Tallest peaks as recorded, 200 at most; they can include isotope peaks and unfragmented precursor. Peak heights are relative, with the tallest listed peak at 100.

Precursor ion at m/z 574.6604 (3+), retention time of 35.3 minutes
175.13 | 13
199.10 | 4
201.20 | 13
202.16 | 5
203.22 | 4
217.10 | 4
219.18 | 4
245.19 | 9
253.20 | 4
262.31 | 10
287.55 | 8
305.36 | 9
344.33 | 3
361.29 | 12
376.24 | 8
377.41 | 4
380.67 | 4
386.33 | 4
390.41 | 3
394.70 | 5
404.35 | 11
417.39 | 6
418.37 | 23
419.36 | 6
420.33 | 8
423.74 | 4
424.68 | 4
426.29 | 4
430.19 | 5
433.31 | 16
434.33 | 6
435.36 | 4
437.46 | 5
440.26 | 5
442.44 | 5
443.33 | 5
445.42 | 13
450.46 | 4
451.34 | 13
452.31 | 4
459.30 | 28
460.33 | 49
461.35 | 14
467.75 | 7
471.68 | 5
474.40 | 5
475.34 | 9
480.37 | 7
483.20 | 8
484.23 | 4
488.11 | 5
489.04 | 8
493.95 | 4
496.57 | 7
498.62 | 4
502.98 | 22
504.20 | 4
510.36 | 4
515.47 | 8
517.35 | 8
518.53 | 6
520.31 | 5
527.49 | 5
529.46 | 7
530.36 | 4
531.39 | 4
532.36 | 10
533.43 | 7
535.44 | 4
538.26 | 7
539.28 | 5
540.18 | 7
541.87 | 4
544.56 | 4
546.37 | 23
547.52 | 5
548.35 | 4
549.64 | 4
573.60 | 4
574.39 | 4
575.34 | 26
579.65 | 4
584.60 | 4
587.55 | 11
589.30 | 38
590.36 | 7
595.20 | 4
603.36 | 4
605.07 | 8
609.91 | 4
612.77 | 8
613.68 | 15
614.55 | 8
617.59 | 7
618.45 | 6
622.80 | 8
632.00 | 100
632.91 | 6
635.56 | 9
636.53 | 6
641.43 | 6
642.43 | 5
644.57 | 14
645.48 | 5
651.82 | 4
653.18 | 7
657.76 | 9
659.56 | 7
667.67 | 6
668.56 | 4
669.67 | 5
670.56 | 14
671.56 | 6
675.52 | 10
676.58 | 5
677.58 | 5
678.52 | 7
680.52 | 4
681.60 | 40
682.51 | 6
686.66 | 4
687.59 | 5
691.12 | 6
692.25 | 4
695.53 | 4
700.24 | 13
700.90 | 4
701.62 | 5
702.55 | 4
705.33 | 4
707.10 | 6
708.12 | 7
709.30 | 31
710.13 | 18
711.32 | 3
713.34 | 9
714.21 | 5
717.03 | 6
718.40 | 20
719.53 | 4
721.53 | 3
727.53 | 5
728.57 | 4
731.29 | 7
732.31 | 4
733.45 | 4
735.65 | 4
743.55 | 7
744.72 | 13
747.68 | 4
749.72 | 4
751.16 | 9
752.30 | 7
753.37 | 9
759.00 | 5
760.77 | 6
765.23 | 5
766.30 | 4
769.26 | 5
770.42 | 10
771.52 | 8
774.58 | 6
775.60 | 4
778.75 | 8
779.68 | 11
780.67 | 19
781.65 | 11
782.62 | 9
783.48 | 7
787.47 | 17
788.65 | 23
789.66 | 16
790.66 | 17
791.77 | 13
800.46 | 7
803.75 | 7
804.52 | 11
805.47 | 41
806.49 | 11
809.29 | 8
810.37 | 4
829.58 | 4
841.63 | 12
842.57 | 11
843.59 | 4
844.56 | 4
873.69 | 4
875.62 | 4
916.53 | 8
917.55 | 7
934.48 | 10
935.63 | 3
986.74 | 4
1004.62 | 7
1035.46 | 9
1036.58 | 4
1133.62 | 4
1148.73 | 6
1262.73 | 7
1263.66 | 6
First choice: (+304.21)-LRITESEEVVSR
Confidence: 0.99
Not ruled out: none
PTMs: an iTRAQ 8-plex tag on the N-terminus | Molecular formula: C66[13C]7H128N21[15N]O25 | Error: -1.9 ppm | Matched intensity: 32% | Protein match: Prelamin-A/C (Lmna, P48679) | Location: 61-72 | Residues the ladder does not order: R2-I3
Assignments: y1+ 175.13 | y2+ 262.31 | y3+ 361.29 | y4+ 460.33 | y5+ 589.30 | y6+ 718.40 | y7+ 805.47 | y8+ 934.48 | y9+ 1035.46 | b1+ 418.37 | b3+ 687.59 | b4+ 788.65 | b6+ 1004.62 | b6++ 502.98 | b7+ 1133.62 | b8+ 1262.73 | b8++ 632.00 | b9++ 681.60 | y2-NH3+ 245.19 | y7-H2O+ 787.47 | a2+ 546.37 | a3+ 659.56 | b1+ 13C 419.36 | y4+ 13C 461.35 | y5+ 13C 590.36 | y6+ 13C 719.53 | y7+ 13C 806.49 | y8+ 13C 935.63 | y9+ 13C 1036.58 | b8+ 13C 1263.66

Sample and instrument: The analysed material came from Rattus rattus. Sample conditions: material: INS-1E insulinoma cells; strain: INS-1E. Protein digestion was performed with trypsin. Spectra were acquired by CID fragmentation; the instrument was LTQ Orbitrap Velos. MS2 resolution: low (0.5 m/z tolerance).